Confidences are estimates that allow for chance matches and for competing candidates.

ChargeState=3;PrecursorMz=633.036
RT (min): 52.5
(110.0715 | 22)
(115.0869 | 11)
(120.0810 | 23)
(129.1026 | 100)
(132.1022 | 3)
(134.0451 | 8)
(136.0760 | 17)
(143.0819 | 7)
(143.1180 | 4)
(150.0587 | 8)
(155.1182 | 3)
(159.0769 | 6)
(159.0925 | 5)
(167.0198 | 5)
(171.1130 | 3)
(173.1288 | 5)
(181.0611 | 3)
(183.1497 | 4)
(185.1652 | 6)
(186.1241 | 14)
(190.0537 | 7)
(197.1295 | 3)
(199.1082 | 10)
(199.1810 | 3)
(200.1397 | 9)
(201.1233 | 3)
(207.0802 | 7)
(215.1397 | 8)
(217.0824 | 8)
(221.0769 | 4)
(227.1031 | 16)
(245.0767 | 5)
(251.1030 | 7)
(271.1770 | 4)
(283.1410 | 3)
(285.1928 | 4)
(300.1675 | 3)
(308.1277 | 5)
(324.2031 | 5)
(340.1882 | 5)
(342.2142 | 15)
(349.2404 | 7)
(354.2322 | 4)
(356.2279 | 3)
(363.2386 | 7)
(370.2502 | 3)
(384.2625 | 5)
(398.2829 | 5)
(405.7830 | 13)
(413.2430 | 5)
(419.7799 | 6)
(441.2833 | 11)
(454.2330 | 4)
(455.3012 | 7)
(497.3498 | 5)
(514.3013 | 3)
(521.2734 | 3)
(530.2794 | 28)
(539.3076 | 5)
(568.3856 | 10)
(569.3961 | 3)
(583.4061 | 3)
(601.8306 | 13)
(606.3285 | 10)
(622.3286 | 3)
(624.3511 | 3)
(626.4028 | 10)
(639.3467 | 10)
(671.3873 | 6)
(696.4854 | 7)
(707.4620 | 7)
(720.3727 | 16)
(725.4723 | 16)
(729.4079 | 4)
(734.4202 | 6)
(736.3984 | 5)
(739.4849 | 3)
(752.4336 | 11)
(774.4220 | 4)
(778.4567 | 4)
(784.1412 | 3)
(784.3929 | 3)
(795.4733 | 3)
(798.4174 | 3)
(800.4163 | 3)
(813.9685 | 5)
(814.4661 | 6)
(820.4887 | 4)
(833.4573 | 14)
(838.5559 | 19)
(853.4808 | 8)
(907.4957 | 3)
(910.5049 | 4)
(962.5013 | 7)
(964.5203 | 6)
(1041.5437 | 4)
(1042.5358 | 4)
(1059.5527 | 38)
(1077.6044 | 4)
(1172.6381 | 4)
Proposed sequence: AAKAVGKVIPELNGKLTGM
Assignment confidence: 50%
Next best: AAKAVGKVLPELNGKLTGM [50%]
Leucine and isoleucine cannot be told apart here.
Observed mass: 1896.086 Da
Ions assigned, assuming the first:
mz,ion
115.09,a2
143.08,b2
150.06,y1
207.08,y2
271.18,b3
285.19,internal VGK
300.17,internal NGK
308.13,y3
324.20,b4-H2O
340.19,internal IPE
342.21,b4
354.23,b8-H2O²⁺
356.23,internal KAVG
363.24,b8²⁺
384.26,internal VGKV
419.78,b9²⁺
441.28,b5
454.23,internal PELN
521.27,y10-H2O²⁺
530.28,y10²⁺
606.33,y6
626.40,b7
639.35,internal PELNGK
707.46,b8-H2O
720.37,y7
725.47,b8
778.46,y15²⁺
813.97,y16²⁺
814.47,y16²⁺ isotope
833.46,y8
838.56,b9
962.50,y9
1041.54,y10-H2O
1042.54,y10-NH3
1059.55,y10
1172.64,y11

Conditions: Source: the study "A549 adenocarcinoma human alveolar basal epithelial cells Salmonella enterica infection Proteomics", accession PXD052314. The study covers Escherichia coli and Homo sapiens. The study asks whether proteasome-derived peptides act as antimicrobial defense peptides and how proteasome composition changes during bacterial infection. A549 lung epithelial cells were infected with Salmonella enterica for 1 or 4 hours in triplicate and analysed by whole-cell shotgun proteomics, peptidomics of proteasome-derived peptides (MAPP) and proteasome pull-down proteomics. Conditions of this sample: strain: A549; material: cells. The peptides were not produced by a protease digestion step. For these measurements the instrument was Orbitrap Exploris 480 and fragmentation was done by HCD.